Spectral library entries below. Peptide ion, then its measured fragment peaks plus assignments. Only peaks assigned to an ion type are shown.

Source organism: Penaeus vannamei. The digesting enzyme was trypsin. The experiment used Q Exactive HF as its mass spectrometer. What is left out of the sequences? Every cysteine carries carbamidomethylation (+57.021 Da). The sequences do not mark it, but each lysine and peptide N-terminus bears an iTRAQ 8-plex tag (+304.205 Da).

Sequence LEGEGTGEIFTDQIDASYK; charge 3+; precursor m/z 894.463
101.071	11	imm(Q)
102.055	10	imm(E)
136.075	15	imm(Y)
187.071	11	int EG
217.081	17	int TD
221.128	10	int FT-CO
229.118	8	int ID
244.092	19	int DQ
249.123	20	int FT
345.140	21	int TDQ
346.139	13	int FTD-H2O
357.175	7	int DQI
364.150	6	int FTD
418.289	36	b1+
451.312	63	y1+
492.205	11	int FTDQ
547.334	32	b2+
614.374	34	y2+
701.408	43	y3+
733.400	23	b4+
772.444	31	y4+
790.415	12	b5+
887.470	62	y5+
891.465	18	b6+
948.487	20	b7+
1000.554	19	y6+
1049.527	6	a8+
1059.515	7	b8-H2O+
1077.528	100	b8+
1162.609	8	a9+
1190.614	64	b9+
1243.633	7	y8+
1337.680	20	b10+
How sure: 0.99

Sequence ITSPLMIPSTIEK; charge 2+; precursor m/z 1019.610
342.183	11	int PLM
390.296	22	a1+
418.293	100	b1+
451.317	59	y1+
501.331	15	b2-H2O+
519.342	12	b2+
578.374	9	a3+
580.362	19	y2+
588.362	23	b3-H2O+
606.371	25	b3+
693.439	8	y3+
816.513	26	b5+
919.551	9	a6+
947.550	38	b6+
978.577	58	y6+
1060.634	27	b7+
1432.837	10	y10+
How sure: 0.99

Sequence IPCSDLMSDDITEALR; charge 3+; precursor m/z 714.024
102.055	2	imm(E)
104.053	11	imm(M)
175.119	16	y1+
183.076	4	int EA-H2O
201.088	3	int EA
201.122	4	int DL-CO
203.065	3	int SD
229.117	2	int DL
230.096	5	int PC-CO
258.090	10	int PC
288.202	4	y2+
305.210	16	cleaved tag
318.092	5	int SDD
359.240	8	y3+
363.096	4	int CSD
390.299	9	a1+
418.294	100	b1+
460.149	28	int PCSD
488.282	6	y4+
573.234	5	int PCSDL
589.331	21	y5+
702.415	14	y6+
817.441	13	y7+
877.438	22	b5+
932.468	10	y8+
990.520	10	b6+
1001.487	3	y9-H2O+
1019.500	29	y9+
1132.525	2	y10-H2O+
1150.541	13	y10+
1263.627	2	y11+
1465.681	2	y13+
How sure: 0.99